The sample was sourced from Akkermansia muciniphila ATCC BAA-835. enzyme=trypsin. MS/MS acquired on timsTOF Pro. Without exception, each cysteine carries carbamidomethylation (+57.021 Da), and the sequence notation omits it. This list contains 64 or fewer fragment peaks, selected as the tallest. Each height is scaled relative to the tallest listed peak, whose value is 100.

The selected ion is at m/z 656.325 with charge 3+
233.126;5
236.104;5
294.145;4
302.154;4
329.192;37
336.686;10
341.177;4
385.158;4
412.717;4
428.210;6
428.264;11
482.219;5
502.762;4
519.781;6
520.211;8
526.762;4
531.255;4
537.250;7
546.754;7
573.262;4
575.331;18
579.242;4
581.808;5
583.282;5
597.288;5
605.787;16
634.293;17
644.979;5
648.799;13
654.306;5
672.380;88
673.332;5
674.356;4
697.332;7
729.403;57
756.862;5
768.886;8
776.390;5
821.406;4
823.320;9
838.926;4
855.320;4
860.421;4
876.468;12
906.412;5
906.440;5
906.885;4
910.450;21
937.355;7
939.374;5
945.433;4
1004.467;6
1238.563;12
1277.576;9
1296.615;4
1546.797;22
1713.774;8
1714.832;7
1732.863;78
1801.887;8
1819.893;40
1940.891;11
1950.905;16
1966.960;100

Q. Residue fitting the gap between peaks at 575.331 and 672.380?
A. The spacing of 97.049 matches proline (P), whose residue mass is 97.053.

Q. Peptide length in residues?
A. 18 residues in total.

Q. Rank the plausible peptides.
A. FSGEGEKLDQFGPFVPGR, probability 99%

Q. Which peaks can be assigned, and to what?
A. 1966.960 (prec), 672.380 (y6), 1732.863 (y16), 729.403 (y7), 1819.893 (y17), 329.192 (y3), 1546.797 (y14), 910.450 (y17^2), 575.331 (y5), 876.468 (y8), 1238.563 (b11), 428.264 (y4), 1277.576 (b12-H2O), 1801.887 (y17-H2O), 537.250 (b10-H2O^2), 1714.832 (y16-H2O), 482.219 (b9^2), 945.433 (b9-H2O), 502.762 (y9^2)

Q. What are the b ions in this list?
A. b9 and b11.

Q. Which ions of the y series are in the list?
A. y3, y4, y5, y6, y7, y8, y9, y14, y16 and y17.